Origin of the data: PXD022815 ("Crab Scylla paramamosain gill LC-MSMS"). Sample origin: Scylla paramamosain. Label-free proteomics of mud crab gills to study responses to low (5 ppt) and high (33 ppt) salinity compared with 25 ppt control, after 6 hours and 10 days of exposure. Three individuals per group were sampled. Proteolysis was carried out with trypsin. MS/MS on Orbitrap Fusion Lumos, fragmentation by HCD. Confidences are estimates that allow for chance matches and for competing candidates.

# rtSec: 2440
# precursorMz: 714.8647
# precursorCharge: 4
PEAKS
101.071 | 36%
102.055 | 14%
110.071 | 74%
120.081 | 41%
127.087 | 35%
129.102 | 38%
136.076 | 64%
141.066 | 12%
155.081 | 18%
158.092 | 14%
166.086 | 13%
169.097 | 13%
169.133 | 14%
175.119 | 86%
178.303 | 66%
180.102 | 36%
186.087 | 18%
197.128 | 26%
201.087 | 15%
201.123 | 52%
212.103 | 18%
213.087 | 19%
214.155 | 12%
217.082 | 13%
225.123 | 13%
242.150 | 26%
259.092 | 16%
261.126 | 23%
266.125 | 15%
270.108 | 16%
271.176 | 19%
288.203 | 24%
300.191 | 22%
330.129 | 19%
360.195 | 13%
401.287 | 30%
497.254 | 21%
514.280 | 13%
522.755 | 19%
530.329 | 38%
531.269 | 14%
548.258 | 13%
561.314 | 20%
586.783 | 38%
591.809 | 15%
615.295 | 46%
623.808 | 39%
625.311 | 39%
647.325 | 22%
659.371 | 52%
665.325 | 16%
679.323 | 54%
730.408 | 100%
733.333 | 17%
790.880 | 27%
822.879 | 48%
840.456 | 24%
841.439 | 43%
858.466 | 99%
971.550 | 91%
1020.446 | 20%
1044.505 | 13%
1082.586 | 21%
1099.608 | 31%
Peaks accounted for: 175.119 is y1 +R | 288.203 is y2 +L | 401.287 is y3 +I | 530.329 is y4 +E | 659.371 is y5 +E | 730.408 is y6 +A | 858.466 is y7 +Q | 971.550 is y8 +I | 1099.608 is y9 +Q | 261.126 is b2 +IM(+15.99) | 360.195 is b3 +V | 497.254 is b4 +H | 625.311 is b5 +Q | 1044.505 is b10 | 522.755 is b10++ | 586.783 is b11++ +Q | 615.295 is b12++ +G | 679.323 is b13++ +Q | 822.879 is b16++ +ATD | 158.092 is y1-NH3 | 271.176 is y2-NH3 | 840.456 is y7-H2O | 841.439 is y7-NH3 | 1082.586 is y9-NH3 | 197.128 is b2-CH4SO | 561.314 is b5-CH4SO | 186.087 is QG internal | 201.087 is AE internal | 214.155 is IQ-CO internal | 217.082 is TD internal | 242.150 is IQ internal | 259.092 is EE internal | 266.125 is HQ internal | 330.129 is AEE internal | 548.258 is PHGGAQ internal | 101.071 is imm Q | 102.055 is imm E | 110.071 is imm H
Call: IM(+15.99)VHQPHGGAQGQATDIQIQAEEILR, 0.99
Matched intensity: 66%; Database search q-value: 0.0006; Protein match: ATP-dependent Clp protease proteolytic subunit (O3P69_003004, A0AAW0UK04); Residues: 154-179; Species: Scylla paramamosain; Residues the ladder does not order: I1-M2, P6-A10, A14-D16